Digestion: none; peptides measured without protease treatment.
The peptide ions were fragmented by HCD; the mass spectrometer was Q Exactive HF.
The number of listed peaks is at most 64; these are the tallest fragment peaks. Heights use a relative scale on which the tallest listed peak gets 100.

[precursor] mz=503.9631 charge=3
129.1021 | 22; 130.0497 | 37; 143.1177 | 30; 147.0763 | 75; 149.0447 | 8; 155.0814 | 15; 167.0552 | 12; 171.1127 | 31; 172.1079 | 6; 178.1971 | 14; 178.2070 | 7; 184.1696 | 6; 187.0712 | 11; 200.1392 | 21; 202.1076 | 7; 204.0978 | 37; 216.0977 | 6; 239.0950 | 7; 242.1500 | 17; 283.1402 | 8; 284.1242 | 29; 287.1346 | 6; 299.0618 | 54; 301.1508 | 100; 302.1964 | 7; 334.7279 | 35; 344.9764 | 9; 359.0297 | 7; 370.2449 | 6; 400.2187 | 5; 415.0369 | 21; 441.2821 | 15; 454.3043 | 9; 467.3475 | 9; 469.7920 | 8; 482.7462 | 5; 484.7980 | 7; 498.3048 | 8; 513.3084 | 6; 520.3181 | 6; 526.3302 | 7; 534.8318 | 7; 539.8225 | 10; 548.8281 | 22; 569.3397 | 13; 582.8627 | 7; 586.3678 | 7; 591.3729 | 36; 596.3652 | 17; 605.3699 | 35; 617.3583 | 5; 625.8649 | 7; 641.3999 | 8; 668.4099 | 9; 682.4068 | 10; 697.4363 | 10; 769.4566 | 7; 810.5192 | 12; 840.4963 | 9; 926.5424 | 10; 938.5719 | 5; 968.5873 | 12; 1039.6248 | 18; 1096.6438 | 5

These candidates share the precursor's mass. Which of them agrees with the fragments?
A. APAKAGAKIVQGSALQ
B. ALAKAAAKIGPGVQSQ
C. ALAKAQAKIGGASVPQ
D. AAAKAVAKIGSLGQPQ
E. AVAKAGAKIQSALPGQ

AVAKAGAKIQSALPGQ (E). b and y ions matched in the spectrum: 3 for A, 3 for B, 2 for C, 5 for D and 18 for E.

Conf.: 0.99
Fragment assignments: [(301.1508, "y3"), (147.0763, "y1"), (204.0978, "y2"), (130.0497, "y1-NH3"), (605.3699, "b13++"), (171.1127, "b2"), (143.1177, "a2"), (284.1242, "y3-NH3"), (548.8281, "b12++"), (200.1392, "internal AK"), (242.1500, "b3"), (596.3652, "b13-H2O++"), (441.2821, "b5"), (155.0814, "internal PG"), (569.3397, "b7"), (810.5192, "b9"), (187.0712, "y2-NH3"), (697.4363, "b8"), (539.8225, "b12-H2O++"), (682.4068, "b15++"), (469.7920, "b10++"), (498.3048, "b6"), (283.1402, "y3-H2O"), (625.8649, "y13-H2O++"), (513.3084, "b11++"), (370.2449, "b4"), (287.1346, "internal QSA"), (216.0977, "internal QS"), (1096.6438, "b12"), (938.5719, "b10"), (400.2187, "internal IQSA")]